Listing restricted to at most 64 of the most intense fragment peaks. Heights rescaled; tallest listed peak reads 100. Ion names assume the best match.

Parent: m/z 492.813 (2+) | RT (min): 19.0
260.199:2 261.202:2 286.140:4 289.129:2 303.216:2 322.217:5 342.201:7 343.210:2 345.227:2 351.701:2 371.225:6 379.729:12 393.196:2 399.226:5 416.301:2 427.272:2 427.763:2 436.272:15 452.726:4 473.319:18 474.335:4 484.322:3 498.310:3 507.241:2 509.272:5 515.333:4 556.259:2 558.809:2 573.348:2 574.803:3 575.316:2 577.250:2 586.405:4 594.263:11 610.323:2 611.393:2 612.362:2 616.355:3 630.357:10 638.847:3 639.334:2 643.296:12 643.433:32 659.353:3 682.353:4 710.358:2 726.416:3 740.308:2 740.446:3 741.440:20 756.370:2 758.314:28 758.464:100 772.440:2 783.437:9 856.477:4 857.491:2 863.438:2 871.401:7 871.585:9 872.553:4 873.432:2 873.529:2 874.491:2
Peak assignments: y2 = 303.22 | y3 = 416.30 | y4 = 473.32 | y5 = 586.41 | y6 = 643.43 | y6++ = 322.22 | y7 = 758.46 | y7++ = 379.73 | y8++ = 436.27 | b3 = 342.20 | b4 = 399.23 | y7-H2O = 740.45 | y7-NH3 = 741.44 | y8-H2O++ = 427.27 | y8-NH3++ = 427.76 | internal IDG = 286.14
What it could be:
- LIDGLGIRK (very strong)
Modifications: none
Molecular formula: C44H81N13O12
Calculated mass: 983.6128 Da
Cleavages seen: 7 of 8
Measured neutral mass: 983.611 Da
Order not fixed by the main ion series: R8-K9

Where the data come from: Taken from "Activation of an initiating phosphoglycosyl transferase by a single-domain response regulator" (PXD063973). The sample material stems from Myxococcus xanthus DK 1622. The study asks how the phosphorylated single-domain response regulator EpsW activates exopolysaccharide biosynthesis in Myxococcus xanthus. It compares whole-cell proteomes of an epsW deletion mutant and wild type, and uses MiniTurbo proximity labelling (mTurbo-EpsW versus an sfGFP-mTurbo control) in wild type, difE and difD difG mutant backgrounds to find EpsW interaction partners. Conditions of this sample: strain: DK1622 background; material: cells. Proteolysis was carried out with trypsin. Precursors were fragmented using HCD; instrument: Orbitrap Exploris 480.